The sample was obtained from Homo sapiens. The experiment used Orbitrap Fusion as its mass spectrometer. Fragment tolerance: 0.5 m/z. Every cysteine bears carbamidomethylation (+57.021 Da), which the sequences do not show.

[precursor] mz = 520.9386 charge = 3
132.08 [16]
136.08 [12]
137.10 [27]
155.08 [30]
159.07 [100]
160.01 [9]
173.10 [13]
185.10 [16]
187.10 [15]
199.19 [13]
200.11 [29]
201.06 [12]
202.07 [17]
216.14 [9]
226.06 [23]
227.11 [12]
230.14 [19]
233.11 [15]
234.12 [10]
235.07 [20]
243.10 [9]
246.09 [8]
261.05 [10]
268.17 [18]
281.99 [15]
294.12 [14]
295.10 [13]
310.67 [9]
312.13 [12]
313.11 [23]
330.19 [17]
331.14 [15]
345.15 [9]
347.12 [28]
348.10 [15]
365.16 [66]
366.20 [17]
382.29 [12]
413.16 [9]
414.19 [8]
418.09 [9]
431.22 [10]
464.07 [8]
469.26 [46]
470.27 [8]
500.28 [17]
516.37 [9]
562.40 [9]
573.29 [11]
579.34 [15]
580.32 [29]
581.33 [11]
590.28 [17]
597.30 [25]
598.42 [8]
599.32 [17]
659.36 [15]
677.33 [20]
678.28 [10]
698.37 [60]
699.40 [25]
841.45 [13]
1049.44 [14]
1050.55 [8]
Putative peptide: NLHPQSWTQSNIK[+8.0142]
Probability: 99%
Mods: a heavy SILAC label on K13 | Molecular formula: C62[13C]6H105N19[15N]2O21 | Error: +0.2 ppm | Matched intensity: 54% | Bond coverage: 8 of 12 | Organism: Homo sapiens
Annotated peaks: immonium W (159.07), b3 (365.16), y6 (698.37), y4 (469.26), y1 (155.08), y5-NH3 (580.32), a2 (200.11), b3-H2O (347.12), y1-H2O (137.10), y5 (597.30), y6 13C (699.40), b6 (677.33), y2 (268.17), b6-H2O 2+ (330.19), b3 13C (366.20), b5 or b10 2+ (590.28), y5-H2O (579.34), y3 (382.29), b5-NH3 (573.29), y5-NH3 13C (581.33), b6 13C (678.28), y4 13C (470.27), y5 13C (598.42)